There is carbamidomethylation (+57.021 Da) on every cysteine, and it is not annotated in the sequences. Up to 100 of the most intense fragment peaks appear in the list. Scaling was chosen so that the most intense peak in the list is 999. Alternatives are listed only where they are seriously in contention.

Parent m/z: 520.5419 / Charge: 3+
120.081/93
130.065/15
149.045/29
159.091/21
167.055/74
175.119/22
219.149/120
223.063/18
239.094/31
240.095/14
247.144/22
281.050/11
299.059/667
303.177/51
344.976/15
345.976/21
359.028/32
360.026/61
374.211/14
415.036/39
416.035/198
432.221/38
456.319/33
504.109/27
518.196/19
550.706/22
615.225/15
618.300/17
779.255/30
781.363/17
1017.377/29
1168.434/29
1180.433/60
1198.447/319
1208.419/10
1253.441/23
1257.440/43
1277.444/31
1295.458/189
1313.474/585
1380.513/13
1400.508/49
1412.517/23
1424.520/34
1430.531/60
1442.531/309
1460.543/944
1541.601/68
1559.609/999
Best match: VFDYSEYWEGAR and a calcium ion in place of two protons (+37.947 Da), position not fixed by the fragments (90%)
Protein: Pyruvate carboxylase, mitochondrial (PC, P11498)
Position in protein: 831-842
Precursor neutral mass: 1558.604 Da
Ion assignments:
* 175.12 = y1
* 303.18 = y3
* 432.22 = y4
* 618.30 = y5
* 781.36 = y6
* 518.20 = y8++
* 1198.45 = y9
* 1313.47 = y10
* 1460.54 = y11
* 247.14 = b2
* 779.26 = b6
* 1257.44 = b9
* 1017.38 = y8-H2O
* 1180.43 = y9-H2O
* 1295.46 = y10-H2O
* 1442.53 = y11-H2O
* 219.15 = a2
* 1559.61 = parent
* 120.08 = imm(F)
* 159.09 = imm(W)

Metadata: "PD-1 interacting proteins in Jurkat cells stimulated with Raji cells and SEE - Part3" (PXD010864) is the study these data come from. Source species: Homo sapiens. Experimental condition: strain: Jurkat T cells with Raji B cells; material: cell lysate; extract: Strep-Tactin affinity purification of PD-1 complexes. The protein sample was treated with trypsin for digestion. The mass spectrometer was Orbitrap Fusion Lumos. Multiply charged fragments may be listed at their singly charged m/z, since the data were charge-deconvoluted.